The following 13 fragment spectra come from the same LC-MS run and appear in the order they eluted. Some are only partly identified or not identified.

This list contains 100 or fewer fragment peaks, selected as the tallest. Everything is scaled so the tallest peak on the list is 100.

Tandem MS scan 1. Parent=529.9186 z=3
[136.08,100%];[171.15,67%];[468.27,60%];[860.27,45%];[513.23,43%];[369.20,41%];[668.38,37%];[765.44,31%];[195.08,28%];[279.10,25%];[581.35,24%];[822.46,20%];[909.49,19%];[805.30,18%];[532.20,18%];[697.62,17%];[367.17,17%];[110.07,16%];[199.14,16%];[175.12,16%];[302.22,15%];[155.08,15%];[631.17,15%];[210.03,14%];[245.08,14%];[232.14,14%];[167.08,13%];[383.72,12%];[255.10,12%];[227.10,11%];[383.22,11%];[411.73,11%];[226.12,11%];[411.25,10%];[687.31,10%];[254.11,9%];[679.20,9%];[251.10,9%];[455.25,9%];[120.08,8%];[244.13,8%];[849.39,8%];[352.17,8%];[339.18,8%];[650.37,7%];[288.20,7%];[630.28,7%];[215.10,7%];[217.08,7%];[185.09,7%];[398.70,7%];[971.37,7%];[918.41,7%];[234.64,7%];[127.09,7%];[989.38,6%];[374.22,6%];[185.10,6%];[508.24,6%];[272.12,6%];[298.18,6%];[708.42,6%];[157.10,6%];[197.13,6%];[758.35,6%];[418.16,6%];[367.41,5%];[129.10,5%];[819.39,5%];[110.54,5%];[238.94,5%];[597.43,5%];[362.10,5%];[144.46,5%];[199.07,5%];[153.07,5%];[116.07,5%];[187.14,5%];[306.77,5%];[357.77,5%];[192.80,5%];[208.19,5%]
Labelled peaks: 175.12 [y1]; 369.20 [y2]; 185.10 [y2++]; 468.27 [y3]; 234.64 [y3++]; 581.35 [y4]; 668.38 [y5]; 765.44 [y6]; 383.22 [y6++]; 822.46 [y7]; 411.73 [y7++]; 909.49 [y8]; 455.25 [y8++]; 352.17 [y2-NH3]; 650.37 [y5-H2O]; 374.22 [y6-H2O++]; 532.20 [b4-H2O]; 805.30 [b7-H2O]; 989.38 [b9-H2O]; 127.09 [internal-GP-CO]; 155.08 [internal-GP]; 157.10 [internal-PS-CO]; 167.08 [internal-PS-H2O]; 185.09 [internal-PS]; 199.07 [internal-ES-H2O]; 217.08 [internal-ES]; 298.18 [internal-PSI]; 110.07 [imm. H]; 136.08 [imm. Y]
Rank 1: QEYEESGPSIVH(+57.02)R
ID confidence: 75%

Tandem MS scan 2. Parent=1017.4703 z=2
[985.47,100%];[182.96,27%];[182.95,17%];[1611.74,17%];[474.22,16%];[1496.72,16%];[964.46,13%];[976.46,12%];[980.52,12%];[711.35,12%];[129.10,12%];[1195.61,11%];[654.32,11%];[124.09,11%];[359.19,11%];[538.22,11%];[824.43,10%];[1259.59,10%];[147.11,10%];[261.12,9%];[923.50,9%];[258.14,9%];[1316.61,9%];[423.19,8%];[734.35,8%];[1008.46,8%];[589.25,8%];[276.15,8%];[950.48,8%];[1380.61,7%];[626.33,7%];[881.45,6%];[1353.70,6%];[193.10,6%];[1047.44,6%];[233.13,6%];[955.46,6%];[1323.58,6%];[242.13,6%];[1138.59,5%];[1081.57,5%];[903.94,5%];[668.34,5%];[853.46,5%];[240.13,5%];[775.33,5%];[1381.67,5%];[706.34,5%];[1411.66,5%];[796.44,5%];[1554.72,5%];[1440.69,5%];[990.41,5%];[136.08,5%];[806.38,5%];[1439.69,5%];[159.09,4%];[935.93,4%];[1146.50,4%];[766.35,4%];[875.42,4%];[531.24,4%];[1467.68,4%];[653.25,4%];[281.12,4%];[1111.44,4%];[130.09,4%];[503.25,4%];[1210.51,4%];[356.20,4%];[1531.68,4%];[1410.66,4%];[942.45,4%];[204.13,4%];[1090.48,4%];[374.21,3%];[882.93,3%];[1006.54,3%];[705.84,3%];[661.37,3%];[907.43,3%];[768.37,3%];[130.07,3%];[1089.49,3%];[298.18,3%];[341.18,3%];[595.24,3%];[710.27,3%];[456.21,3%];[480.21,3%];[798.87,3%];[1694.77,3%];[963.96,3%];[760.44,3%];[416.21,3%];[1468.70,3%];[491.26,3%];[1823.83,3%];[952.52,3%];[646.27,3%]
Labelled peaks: 147.11 [y1]; 276.15 [y2]; 423.19 [y3]; 538.22 [y4]; 710.27 [y5]; 1111.44 [y8]; 1531.68 [y12]; 766.35 [y12++]; 935.93 [y15++]; 261.12 [b2]; 374.21 [b3]; 503.25 [b4]; 923.50 [b8]; 1138.59 [b10]; 1496.72 [b12]; 1611.74 [b13]; 806.38 [b13++]; 129.10 [y1-H2O]; 130.09 [y1-NH3]; 258.14 [y2-H2O]; 359.19 [y3-CH4SO]; 474.22 [y4-CH4SO]; 646.27 [y5-CH4SO]; 1047.44 [y8-CH4SO]; 1467.68 [y12-CH4SO]; 734.35 [y12-CH4SO++]; 903.94 [y15-CH4SO++]; 356.20 [b3-H2O]; 1006.54 [b9-H2O]; 654.32 [b11-NH3++]; 1823.83 [b15-CH4SO]; 233.13 [a2]; 985.47 [p-CH4SO++]; 1008.46 [p-H2O++]; 136.08 [imm. Y]; 159.09 [imm. W]
Rank 1: YPIEHGIITNWD(+57.02)DM(+15.99)EK
ID confidence: 35%
Other possibilities: YPIEH(+57.02)GIITNWDDM(+15.99)EK (15%); YPIEHGIITNWDD(+57.02)M(+15.99)EK (10%)

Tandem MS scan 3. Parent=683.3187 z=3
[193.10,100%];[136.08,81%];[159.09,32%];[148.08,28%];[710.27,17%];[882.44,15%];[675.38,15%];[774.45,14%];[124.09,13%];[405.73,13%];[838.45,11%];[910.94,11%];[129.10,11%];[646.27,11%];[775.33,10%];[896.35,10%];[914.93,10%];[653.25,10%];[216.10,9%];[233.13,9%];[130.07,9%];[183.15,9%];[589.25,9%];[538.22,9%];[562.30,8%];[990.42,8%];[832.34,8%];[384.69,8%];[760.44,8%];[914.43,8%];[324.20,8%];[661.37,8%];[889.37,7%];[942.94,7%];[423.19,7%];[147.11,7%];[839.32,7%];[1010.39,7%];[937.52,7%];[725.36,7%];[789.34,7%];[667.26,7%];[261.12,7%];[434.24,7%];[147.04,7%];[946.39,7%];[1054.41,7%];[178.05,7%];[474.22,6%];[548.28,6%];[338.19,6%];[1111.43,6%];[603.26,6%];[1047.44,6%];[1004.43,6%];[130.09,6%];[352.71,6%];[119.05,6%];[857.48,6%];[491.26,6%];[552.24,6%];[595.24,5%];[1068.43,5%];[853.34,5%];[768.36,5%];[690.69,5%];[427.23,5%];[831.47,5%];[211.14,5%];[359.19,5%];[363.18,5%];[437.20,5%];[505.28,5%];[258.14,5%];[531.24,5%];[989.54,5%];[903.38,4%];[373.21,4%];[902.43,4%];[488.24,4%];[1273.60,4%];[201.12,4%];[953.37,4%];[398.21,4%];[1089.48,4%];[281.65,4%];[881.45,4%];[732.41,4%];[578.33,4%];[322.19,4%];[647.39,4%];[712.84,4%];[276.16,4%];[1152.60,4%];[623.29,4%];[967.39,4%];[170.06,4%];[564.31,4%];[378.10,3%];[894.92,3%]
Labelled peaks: 147.11 [y1]; 276.16 [y2]; 423.19 [y3]; 552.24 [y4]; 667.26 [y5]; 853.34 [y6]; 967.39 [y7]; 1068.43 [y8]; 942.94 [y15++]; 261.12 [b2]; 129.10 [y1-H2O]; 130.09 [y1-NH3]; 258.14 [y2-H2O]; 359.19 [y3-CH4SO]; 488.24 [y4-CH4SO]; 603.26 [y5-CH4SO]; 789.34 [y6-CH4SO]; 1004.43 [y8-CH4SO]; 910.94 [y15-CH4SO++]; 233.13 [a2]; 136.08 [imm. Y]; 159.09 [imm. W]
Rank 1: YPIEH(+57.02)GIITNWDEM(+15.99)EK
ID confidence: 40%
Other possibilities: YPIE(+57.02)HGIITNWDEM(+15.99)EK (20%); (+57.02)-YPIEHGIITNWDEM(+15.99)EK (10%)

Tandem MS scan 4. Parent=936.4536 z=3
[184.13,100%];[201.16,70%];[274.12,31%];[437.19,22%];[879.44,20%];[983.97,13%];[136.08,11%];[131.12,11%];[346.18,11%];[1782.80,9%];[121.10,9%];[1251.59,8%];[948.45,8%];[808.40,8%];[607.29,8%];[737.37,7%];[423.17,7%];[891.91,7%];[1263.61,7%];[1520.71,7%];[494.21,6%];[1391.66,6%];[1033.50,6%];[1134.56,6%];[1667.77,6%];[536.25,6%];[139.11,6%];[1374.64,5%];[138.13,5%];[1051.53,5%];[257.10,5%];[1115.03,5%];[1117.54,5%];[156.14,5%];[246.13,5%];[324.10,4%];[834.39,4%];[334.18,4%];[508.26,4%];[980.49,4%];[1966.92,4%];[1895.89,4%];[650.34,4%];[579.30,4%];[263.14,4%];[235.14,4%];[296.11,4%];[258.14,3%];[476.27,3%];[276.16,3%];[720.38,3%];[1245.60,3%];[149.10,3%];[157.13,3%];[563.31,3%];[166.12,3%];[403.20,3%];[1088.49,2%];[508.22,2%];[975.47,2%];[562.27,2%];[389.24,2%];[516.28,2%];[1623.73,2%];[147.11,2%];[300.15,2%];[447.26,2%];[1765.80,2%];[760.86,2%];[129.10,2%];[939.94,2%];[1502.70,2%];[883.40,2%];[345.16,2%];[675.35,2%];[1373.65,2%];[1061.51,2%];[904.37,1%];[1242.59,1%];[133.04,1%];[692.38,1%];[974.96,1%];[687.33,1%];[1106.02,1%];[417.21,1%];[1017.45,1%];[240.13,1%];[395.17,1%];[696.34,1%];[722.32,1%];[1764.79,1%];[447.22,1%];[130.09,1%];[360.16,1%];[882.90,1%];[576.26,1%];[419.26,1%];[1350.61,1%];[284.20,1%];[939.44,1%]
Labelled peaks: 147.11 [y1]; 276.16 [y2]; 389.24 [y3]; 476.27 [y4]; 563.31 [y5]; 650.34 [y6]; 737.37 [y7]; 808.40 [y8]; 879.44 [y9]; 980.49 [y10]; 1051.53 [y11]; 258.14 [b2]; 129.10 [y1-H2O]; 130.09 [y1-NH3]; 240.13 [b2-H2O]; 133.04 [imm. C(cam)]; 136.08 [imm. Y]
Rank 1: EKLC(+57.02)YVALDFEQ(+0.98)EKATAASSSSLEK selected as M+2
ID confidence: 80%
Other possibilities: EKLC(+57.02)YVALDFEQEKATAASSSSLEK selected as M+3 (10%)

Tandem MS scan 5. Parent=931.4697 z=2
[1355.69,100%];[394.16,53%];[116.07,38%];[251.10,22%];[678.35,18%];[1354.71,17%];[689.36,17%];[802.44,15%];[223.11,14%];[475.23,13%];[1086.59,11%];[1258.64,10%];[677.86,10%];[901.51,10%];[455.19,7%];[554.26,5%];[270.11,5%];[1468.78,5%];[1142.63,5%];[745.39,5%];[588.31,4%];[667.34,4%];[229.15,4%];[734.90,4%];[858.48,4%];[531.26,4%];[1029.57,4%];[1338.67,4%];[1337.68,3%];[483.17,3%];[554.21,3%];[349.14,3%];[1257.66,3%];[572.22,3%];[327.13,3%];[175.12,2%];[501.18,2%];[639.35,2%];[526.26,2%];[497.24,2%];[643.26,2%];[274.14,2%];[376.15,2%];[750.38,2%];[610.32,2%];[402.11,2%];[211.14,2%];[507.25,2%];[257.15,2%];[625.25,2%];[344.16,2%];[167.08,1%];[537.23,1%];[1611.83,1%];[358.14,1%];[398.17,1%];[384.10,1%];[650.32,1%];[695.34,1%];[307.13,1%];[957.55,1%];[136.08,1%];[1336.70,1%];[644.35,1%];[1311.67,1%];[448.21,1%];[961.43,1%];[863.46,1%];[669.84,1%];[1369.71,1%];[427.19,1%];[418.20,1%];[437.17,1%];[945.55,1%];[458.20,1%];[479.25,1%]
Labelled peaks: 175.12 [y1]; 418.20 [y3]; 475.23 [y4]; 588.31 [y5]; 689.36 [y6]; 802.44 [y7]; 1258.64 [y11]; 1355.69 [y12]; 678.35 [y12++]; 1468.78 [y13]; 734.90 [y13++]; 251.10 [b2]; 394.16 [b3]; 507.25 [b4]; 458.20 [y4-NH3]; 1337.68 [y12-H2O]; 1338.67 [y12-NH3]; 669.84 [y12-NH3++]; 376.15 [b3-H2O]; 1369.71 [b12-H2O]; 223.11 [a2]; 479.25 [a4]; 211.14 [internal-LP]; 229.15 [internal-E(+14.02)L-CO]; 257.15 [internal-E(+14.02)L]; 270.11 [internal-PDG]; 307.13 [internal-YE(+14.02)]; 398.17 [internal-PDGQ]; 136.08 [imm. Y]
Rank 1: SYE(+14.02)LPDGQRITIGNER
ID confidence: 90%
Formula: C79H128N24O28
Precursor error: -4.4 ppm
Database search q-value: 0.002

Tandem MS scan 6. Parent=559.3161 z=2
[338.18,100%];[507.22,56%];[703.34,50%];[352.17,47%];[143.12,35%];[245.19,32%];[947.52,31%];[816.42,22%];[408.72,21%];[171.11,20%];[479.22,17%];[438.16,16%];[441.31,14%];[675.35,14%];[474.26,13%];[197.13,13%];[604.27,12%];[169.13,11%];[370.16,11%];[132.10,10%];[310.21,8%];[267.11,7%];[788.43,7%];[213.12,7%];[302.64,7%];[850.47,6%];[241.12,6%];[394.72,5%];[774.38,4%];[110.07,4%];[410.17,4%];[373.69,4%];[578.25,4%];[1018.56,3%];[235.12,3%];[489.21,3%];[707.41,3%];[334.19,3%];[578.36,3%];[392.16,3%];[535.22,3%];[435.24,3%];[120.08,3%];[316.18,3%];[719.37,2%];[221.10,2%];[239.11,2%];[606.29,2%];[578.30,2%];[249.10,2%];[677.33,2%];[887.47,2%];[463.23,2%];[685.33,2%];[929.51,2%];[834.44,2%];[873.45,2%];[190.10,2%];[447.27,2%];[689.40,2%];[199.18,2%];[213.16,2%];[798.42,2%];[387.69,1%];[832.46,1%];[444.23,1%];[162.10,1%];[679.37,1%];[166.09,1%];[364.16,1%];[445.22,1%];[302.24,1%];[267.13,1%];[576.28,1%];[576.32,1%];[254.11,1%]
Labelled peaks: 132.10 [y1]; 245.19 [y2]; 441.31 [y4]; 578.36 [y5]; 707.41 [y6]; 677.33 [b6]; 774.38 [b7]; 387.69 [b7++]; 873.45 [b8]; 689.40 [y6-H2O]; 110.07 [imm. H]
Rank 1: IAPEEHPVLL
ID confidence: 80%

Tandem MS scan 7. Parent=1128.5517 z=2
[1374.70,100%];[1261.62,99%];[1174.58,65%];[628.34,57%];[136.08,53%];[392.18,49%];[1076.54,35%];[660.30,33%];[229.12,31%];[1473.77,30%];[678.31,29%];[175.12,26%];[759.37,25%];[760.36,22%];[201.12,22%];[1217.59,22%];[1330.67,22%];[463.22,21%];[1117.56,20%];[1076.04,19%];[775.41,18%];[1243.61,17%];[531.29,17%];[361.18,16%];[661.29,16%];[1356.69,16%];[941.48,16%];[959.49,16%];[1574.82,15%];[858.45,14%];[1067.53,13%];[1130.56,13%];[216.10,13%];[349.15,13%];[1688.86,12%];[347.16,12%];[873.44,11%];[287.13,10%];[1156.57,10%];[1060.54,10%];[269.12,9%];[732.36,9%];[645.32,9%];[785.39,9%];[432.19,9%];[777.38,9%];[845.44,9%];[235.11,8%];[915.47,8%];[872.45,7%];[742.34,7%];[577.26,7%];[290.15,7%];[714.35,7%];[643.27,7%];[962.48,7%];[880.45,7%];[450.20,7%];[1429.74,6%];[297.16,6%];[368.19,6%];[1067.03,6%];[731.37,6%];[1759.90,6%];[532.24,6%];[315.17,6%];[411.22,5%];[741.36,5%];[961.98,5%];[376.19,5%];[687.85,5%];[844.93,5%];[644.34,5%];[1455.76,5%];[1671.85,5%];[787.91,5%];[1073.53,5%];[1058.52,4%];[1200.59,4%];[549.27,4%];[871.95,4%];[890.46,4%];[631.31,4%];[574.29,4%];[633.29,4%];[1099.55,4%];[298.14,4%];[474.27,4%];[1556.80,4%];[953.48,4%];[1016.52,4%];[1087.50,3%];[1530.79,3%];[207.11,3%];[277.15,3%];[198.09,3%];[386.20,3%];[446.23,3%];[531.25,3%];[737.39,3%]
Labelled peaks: no assignments
Rank 1: not identified

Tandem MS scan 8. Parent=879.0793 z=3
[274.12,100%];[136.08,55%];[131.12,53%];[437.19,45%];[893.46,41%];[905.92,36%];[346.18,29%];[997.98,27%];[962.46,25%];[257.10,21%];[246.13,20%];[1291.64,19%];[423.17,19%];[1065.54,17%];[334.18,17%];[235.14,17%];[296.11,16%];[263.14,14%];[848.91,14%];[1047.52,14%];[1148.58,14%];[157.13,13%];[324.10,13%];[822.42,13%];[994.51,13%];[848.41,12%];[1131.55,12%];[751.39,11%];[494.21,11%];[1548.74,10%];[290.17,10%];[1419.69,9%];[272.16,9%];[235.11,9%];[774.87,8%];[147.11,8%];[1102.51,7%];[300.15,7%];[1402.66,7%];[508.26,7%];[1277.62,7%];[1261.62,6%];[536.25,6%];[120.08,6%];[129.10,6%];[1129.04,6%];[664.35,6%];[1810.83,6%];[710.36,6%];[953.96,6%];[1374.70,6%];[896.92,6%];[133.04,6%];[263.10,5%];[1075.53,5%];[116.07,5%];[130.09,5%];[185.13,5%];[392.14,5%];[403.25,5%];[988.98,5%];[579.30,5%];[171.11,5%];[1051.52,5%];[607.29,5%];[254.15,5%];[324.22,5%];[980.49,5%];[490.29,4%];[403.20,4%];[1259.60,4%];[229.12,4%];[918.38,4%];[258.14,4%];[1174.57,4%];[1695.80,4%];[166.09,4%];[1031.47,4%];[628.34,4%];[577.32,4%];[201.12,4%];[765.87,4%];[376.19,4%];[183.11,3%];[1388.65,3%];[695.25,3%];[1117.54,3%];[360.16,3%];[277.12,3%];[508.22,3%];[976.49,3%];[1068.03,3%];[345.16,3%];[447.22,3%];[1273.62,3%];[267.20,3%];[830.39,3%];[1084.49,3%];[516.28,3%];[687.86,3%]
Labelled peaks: no assignments
Rank 1: no confident match

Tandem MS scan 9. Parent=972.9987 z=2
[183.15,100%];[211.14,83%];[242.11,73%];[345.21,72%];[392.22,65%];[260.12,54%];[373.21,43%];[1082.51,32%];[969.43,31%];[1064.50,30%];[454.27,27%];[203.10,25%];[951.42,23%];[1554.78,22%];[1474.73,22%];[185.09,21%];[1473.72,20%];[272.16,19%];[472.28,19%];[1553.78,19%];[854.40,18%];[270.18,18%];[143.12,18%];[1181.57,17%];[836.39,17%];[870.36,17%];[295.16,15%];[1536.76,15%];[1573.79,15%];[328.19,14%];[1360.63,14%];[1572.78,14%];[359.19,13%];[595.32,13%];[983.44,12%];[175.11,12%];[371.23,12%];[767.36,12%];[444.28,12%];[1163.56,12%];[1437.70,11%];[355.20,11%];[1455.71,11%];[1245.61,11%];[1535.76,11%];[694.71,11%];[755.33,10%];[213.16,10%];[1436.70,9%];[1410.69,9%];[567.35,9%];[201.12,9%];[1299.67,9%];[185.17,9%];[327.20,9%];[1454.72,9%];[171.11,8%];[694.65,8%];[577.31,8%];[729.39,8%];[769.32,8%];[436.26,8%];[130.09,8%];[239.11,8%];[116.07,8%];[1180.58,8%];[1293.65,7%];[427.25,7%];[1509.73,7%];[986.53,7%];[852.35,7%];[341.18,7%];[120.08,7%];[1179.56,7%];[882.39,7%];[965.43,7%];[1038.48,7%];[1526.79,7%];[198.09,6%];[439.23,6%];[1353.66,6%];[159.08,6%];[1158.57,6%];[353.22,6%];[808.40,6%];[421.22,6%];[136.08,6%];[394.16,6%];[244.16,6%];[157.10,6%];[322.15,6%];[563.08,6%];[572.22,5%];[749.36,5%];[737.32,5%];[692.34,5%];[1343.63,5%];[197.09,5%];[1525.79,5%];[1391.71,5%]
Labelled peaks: 295.16 [y2]; 392.22 [y3]; 729.39 [y6]; 986.53 [y9]; 1245.61 [y12]; 1360.63 [y13]; 1473.72 [y14]; 1572.78 [y15]; 203.10 [b2]; 260.12 [b3]; 373.21 [b4]; 472.28 [b5]; 1353.66 [b14]; 1454.72 [b15]; 1553.78 [b16]; 1455.71 [y14-H2O]; 1554.78 [y15-H2O]; 185.09 [b2-H2O]; 242.11 [b3-H2O]; 355.20 [b4-H2O]; 454.27 [b5-H2O]; 567.35 [b6-H2O]; 1436.70 [b15-H2O]; 1535.76 [b16-H2O]; 175.11 [a2]; 345.21 [a4]; 444.28 [a5]; 1525.79 [a16]; 270.18 [internal-GIV]; 272.16 [internal-TGI]; 328.19 [internal-VLD]; 371.23 [internal-TGIV]; 439.23 [internal-VTHT]; 136.08 [imm. Y]; 1437.70 [b15-H2O 13C]; 1474.73 [y14 13C]; 1526.79 [a16 13C]; 1536.76 [b16-H2O 13C]; 1573.79 [y15 13C]
Rank 1: TTGIVLDSGDGVTHTVPIY
ID confidence: 99%
Formula: C86H137N21O30
Precursor error: -0.6 ppm
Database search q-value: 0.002

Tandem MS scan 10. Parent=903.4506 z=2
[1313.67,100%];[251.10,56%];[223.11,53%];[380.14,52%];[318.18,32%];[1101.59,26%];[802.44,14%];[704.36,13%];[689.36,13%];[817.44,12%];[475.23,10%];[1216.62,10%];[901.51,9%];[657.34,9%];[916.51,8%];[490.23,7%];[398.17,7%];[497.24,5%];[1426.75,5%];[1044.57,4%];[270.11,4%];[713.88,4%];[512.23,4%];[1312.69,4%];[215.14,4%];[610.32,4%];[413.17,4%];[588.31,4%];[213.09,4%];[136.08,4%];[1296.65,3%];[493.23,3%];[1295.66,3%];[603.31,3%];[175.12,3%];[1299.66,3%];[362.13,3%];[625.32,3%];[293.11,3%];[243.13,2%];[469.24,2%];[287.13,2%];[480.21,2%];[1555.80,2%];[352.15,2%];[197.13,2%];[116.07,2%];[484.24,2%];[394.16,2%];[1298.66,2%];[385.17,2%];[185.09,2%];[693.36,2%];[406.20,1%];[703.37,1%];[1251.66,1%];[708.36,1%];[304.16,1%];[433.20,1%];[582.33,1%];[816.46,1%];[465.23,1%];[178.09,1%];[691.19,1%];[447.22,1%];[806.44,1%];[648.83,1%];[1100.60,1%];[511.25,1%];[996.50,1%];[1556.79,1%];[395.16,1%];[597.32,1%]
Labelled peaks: 175.12 [y1]; 318.18 [y2]; 433.20 [y3]; 490.23 [y4]; 603.31 [y5]; 704.36 [y6]; 817.44 [y7]; 916.51 [y8]; 1044.57 [y9]; 1101.59 [y10]; 1216.62 [y11]; 1313.67 [y12]; 657.34 [y12++]; 1426.75 [y13]; 713.88 [y13++]; 1555.80 [y14]; 251.10 [b2]; 380.14 [b3]; 493.23 [b4]; 1295.66 [y12-H2O]; 1296.65 [y12-NH3]; 648.83 [y12-NH3++]; 362.13 [b3-H2O]; 1298.66 [b12-H2O]; 223.11 [a2]; 352.15 [a3]; 465.23 [a4]; 185.09 [internal-PD-CO]; 197.13 [internal-IT-H2O]; 213.09 [internal-PD]; 215.14 [internal-IT]; 243.13 [internal-EL]; 270.11 [internal-PDG]; 293.11 [internal-YE]; 398.17 [internal-PDGQ]; 406.20 [internal-YEL]; 497.24 [internal-PDGQV]; 610.32 [internal-PDGQVI]; 136.08 [imm. Y]
Rank 1: SYELPDGQVITIGDE(+14.02)R
ID confidence: 65%
Other possibilities: SYELPDGQVITIGD(+14.02)ER (25%)

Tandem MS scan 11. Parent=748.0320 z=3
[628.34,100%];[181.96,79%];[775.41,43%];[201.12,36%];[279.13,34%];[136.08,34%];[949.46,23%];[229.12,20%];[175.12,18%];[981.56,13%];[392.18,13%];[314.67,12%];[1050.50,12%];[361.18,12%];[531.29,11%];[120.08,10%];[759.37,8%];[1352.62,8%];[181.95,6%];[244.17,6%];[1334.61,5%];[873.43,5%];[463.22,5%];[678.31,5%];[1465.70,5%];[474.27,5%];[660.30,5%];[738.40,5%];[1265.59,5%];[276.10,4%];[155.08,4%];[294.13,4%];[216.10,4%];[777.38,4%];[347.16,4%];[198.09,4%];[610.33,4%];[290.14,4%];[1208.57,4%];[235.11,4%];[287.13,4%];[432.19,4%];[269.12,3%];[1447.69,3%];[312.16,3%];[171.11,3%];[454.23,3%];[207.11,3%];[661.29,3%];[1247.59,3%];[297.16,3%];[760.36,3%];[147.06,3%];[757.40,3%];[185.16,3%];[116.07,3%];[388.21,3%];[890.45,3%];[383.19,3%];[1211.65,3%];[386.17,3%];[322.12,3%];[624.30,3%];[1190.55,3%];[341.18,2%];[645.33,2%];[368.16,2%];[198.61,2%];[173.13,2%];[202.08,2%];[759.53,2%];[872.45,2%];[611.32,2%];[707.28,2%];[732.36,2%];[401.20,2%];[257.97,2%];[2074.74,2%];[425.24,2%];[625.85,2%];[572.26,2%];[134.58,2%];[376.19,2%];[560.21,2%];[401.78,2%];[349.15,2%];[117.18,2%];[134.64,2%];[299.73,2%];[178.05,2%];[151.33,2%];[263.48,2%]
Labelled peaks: 175.12 [y1]; 290.14 [y2]; 361.18 [y3]; 474.27 [y4]; 531.29 [y5]; 628.34 [y6]; 314.67 [y6++]; 775.41 [y7]; 388.21 [y7++]; 1208.57 [y11]; 1265.59 [y12]; 1352.62 [y13]; 1465.70 [y14]; 229.12 [b2]; 392.18 [b3]; 463.22 [b4]; 678.31 [b6]; 777.38 [b7]; 610.33 [y6-H2O]; 611.32 [y6-NH3]; 757.40 [y7-H2O]; 1247.59 [y12-H2O]; 624.30 [y12-H2O++]; 1334.61 [y13-H2O]; 1447.69 [y14-H2O]; 660.30 [b6-H2O]; 661.29 [b6-NH3]; 759.37 [b7-H2O]; 760.36 [b7-NH3]; 872.45 [b8-H2O]; 873.43 [b8-NH3]; 201.12 [a2]; 155.08 [internal-PG]; 171.11 [internal-GI]; 198.09 [internal-NT-H2O]; 202.08 [internal-SGG]; 207.11 [internal-YA-CO]; 216.10 [internal-NT]; 235.11 [internal-YA]; 269.12 [internal-ANT-H2O]; 287.13 [internal-ANT]; 349.15 [internal-YAN]; 454.23 [internal-PGIAD]; 120.08 [imm. F]; 136.08 [imm. Y]
Rank 1: DLYANTVLSGGSTM(+57.02)FPGIADR
ID confidence: 70%

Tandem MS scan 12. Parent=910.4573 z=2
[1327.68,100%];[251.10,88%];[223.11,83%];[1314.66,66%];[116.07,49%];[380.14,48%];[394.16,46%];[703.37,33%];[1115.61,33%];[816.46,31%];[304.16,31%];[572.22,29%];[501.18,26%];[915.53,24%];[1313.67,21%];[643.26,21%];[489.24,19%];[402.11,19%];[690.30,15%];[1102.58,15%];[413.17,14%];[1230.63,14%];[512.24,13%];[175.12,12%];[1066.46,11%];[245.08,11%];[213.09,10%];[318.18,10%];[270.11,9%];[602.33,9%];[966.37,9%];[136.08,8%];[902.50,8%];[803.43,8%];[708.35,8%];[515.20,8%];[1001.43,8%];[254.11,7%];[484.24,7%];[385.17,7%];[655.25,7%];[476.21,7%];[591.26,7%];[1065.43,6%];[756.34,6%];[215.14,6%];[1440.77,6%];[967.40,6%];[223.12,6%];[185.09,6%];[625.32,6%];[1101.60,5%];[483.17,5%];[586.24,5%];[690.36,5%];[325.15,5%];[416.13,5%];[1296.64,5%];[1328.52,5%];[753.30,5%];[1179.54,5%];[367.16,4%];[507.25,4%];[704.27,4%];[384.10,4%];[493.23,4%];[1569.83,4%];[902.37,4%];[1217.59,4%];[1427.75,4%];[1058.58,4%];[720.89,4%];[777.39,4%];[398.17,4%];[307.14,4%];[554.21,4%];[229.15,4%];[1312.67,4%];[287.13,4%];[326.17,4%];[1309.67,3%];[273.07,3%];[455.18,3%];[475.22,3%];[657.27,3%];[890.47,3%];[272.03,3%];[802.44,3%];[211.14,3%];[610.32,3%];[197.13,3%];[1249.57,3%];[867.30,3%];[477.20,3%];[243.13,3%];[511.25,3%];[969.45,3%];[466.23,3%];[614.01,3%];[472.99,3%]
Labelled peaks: no assignments
Rank 1: unassigned

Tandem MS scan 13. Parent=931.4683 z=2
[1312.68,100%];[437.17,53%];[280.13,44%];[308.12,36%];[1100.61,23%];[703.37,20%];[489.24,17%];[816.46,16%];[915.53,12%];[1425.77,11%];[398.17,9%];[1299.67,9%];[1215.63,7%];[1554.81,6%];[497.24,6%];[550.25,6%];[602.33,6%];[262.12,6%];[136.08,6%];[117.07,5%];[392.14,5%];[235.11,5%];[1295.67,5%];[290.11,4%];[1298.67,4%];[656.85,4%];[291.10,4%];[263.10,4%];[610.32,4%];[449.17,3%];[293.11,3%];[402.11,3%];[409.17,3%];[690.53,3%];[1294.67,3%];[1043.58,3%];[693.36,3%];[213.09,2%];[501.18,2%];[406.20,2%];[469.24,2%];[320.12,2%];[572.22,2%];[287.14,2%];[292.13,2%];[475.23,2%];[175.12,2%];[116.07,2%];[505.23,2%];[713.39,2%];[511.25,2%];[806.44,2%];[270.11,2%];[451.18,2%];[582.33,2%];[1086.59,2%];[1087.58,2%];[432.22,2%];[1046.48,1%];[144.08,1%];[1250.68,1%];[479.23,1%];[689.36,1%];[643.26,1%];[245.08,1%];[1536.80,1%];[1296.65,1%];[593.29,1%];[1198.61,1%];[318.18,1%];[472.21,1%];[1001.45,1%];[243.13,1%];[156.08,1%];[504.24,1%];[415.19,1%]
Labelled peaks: 175.12 [y1]; 475.23 [y4]; 689.36 [y6]; 915.53 [y8]; 1043.58 [y9]; 1100.61 [y10]; 1215.63 [y11]; 1312.68 [y12]; 656.85 [y12++]; 1425.77 [y13]; 713.39 [y13++]; 1554.81 [y14]; 308.12 [b2]; 437.17 [b3]; 550.25 [b4]; 287.14 [y2-NH3]; 1198.61 [y11-NH3]; 1294.67 [y12-H2O]; 1295.67 [y12-NH3]; 1536.80 [y14-H2O]; 290.11 [b2-H2O]; 117.07 [a1]; 280.13 [a2]; 409.17 [a3]; 213.09 [internal-PD]; 243.13 [internal-EL]; 270.11 [internal-PDG]; 293.11 [internal-YE]; 398.17 [internal-PDGQ]; 406.20 [internal-YEL]; 511.25 [internal-PDGQI]; 136.08 [imm. Y]
Rank 1: (+57.02)-SYELPDGQIITIGNER
ID confidence: 70%

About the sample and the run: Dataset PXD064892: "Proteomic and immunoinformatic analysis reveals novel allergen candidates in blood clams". Proteins were cut into peptides with trypsin. Mass spectrometer: Orbitrap Exploris 240.